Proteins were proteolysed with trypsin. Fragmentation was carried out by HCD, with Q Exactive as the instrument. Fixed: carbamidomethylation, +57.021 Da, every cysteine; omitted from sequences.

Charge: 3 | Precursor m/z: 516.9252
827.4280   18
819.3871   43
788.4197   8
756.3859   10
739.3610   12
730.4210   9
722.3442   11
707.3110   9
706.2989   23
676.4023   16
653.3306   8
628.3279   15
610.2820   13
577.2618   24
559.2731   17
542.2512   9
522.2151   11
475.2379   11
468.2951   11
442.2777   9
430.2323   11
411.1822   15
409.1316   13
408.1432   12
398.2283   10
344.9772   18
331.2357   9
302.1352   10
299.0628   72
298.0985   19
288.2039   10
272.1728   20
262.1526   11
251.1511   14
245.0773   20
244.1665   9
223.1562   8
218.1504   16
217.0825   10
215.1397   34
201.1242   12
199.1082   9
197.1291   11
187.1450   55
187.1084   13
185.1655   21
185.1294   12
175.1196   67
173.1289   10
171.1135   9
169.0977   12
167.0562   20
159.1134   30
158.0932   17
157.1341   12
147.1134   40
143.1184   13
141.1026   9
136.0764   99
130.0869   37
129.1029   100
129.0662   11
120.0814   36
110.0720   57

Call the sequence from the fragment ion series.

The precursor sits at m/z 516.9252 with charge 3+, so the neutral mass is 1547.754 Da.

In the y series, reading runs from the C-terminus and begins at water plus a proton (19.018):
y1 147.1134: +128.0956 = K
y2 218.1504: +71.0370 = A
y3 331.2357: +113.0853 = L/I
y4 468.2951: +137.0594 = H
y5 628.3279: +160.0328 = C(+57.02)
y6 756.3859: +128.0580 = Q
y7 827.4280: +71.0421 = A
From the final y ion to the full peptide (MH+): 721.33 = an unresolved gap

b ladder, read from the N-terminal end, beginning with a proton (1.007):
b ion 430.2323: +429.2250 = an unresolved gap
b ion 559.2731: +129.0408 = E
b ion 722.3442: +163.0711 = Y

That gives [gap 429.2250]EYAQCHLAK; these steps do not settle the rest. Mass does not tell L from I, so L stands for either.

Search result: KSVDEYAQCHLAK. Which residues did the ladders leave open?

- KSVD: calculated 429.222, observed 429.2250
Calculated mass 1547.740 Da; observed 1547.754 Da.

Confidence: very strong
What each peak is:
mz,ion
110.0720,imm. H
129.1029,y1-H2O
130.0869,y1-NH3
136.0764,imm. Y
147.1134,y1
199.1082,b2-NH3
201.1242,y2-NH3
218.1504,y2
302.1352,internal SVD
331.2357,y3
408.1432,internal DEY
411.1822,internal CHL
430.2323,b4
468.2951,y4
542.2512,b5-NH3
559.2731,b5
628.3279,y5
722.3442,b6
739.3610,y6-NH3
756.3859,y6
827.4280,y7